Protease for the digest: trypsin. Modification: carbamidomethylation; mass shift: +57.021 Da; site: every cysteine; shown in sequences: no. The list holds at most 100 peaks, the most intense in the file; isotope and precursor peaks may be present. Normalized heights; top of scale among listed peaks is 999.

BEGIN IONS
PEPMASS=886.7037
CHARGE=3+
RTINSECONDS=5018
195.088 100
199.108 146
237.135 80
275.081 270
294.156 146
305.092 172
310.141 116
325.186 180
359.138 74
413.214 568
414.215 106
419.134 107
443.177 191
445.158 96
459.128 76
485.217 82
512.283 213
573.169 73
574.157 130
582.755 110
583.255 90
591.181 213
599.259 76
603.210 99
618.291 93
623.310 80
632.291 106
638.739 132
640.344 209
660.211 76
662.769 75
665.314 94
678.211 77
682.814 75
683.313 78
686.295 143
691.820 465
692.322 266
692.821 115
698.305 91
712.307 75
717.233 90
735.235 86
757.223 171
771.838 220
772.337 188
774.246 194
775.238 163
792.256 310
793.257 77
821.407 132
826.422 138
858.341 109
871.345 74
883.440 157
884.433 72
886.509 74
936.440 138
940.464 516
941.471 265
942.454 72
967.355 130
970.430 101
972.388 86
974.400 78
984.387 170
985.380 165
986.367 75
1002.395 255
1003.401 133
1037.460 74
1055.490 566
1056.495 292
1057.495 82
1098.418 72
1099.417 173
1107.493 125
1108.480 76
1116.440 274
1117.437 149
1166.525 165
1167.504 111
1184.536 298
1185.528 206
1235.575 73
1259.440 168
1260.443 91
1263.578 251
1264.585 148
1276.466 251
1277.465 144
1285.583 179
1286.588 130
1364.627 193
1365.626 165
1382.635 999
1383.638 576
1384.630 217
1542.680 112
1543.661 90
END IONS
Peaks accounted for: y4 (413.21), y5 +V (512.28), y6 +Q (640.34), y7 +W (826.42), y8 +G (883.44), y9 +G (940.46), y10 +D (1055.49), y11 +E (1184.54), y12 +T (1285.58), y13 +P (1382.64), y13^2 (691.82), y14 +C (1542.68), y14^2 (771.84), b3 +SGC (305.09), b4 +N (419.13), b6 +GD (591.18), b7 +S (678.21), b8 +G (735.24), b9 +G (792.26), b11 +PL (1002.40), b12 +N (1116.44), b13 +C (1276.47), y6-NH3 (623.31), y11-H2O (1166.53), y11-NH3 (1167.50), y13-H2O (1364.63), y13-H2O^2 (682.81), y13-NH3^2 (683.31), b5-NH3 (459.13), b6-H2O (573.17), b6-NH3 (574.16), b7-H2O (660.21), b8-H2O (717.23), b9-H2O (774.25), b9-NH3 (775.24), b11-H2O (984.39), b12-H2O (1098.42), b12-NH3 (1099.42), b13-NH3 (1259.44), a11 (974.40), HG internal (195.09), PT internal (199.11), VH internal (237.14), CN internal (275.08), VHG internal (294.16), PLN internal (325.19), CPT internal (359.14), WQV internal (414.22), PTED internal (443.18), PLNC internal (485.22), y13^2 M+1 (692.32), y13^2 M+2 (692.82), y14^2 M+1 (772.34), b9 M+1 (793.26), y9 M+1 (941.47), b11 M+1 (1003.40), y10 M+1 (1056.50), y10 M+2 (1057.50), b12 M+1 (1117.44), b13-NH3 M+1 (1260.44), b13 M+1 (1277.47), y12 M+1 (1286.59), y13-H2O M+1 (1365.63), y13 M+1 (1383.64), y13 M+2 (1384.63)
Best candidate: SGCNGDSGGPLNCPTEDGGWQVHGVT
Reliability: 99%
Other candidates: none in contention
Modifications: only the fixed ones | Error: +0.8 ppm | Cleavages seen: 18 of 25 | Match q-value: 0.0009 | Neutral mass: 2657.089 Da | Order taken from the database: S1-C3, G5-D6, P10-L11, H23-T26